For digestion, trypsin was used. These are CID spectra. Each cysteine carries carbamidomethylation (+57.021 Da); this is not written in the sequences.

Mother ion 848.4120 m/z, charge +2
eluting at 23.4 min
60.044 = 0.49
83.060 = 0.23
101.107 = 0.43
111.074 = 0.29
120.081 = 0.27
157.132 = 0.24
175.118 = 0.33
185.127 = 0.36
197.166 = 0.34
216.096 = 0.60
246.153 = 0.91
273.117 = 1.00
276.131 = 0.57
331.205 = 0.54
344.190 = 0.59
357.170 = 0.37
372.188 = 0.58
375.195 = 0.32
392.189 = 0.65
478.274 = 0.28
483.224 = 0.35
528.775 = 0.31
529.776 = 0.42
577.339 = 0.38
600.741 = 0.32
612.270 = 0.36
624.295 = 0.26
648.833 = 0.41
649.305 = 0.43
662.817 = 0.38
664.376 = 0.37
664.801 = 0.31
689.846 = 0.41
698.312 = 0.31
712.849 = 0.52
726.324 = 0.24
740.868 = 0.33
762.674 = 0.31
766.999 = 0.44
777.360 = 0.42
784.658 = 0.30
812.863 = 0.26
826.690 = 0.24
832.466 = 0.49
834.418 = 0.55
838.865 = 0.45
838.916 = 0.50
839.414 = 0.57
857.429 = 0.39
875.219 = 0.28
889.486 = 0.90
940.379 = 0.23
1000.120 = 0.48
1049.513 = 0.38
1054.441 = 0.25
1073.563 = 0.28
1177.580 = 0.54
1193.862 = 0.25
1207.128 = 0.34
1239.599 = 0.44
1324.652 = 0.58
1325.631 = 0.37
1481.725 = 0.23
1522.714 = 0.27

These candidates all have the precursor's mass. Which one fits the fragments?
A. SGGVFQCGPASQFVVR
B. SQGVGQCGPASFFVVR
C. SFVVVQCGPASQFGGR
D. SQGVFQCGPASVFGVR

Option D, SQGVFQCGPASVFGVR.

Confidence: almost certain
Ion assignments: y1 175.118, y3 331.205, y4 478.274, y5 577.339, y6 664.376, y8 832.466, y9 889.486, y10 1049.513, y11 1177.580, y12 1324.652, y12 2+ 662.817, y14 2+ 740.868, b2 216.096, b3 273.117, b4 372.188, a1 60.044, a4 344.190, precursor-H2O 2+ 839.414, Imm-F 120.081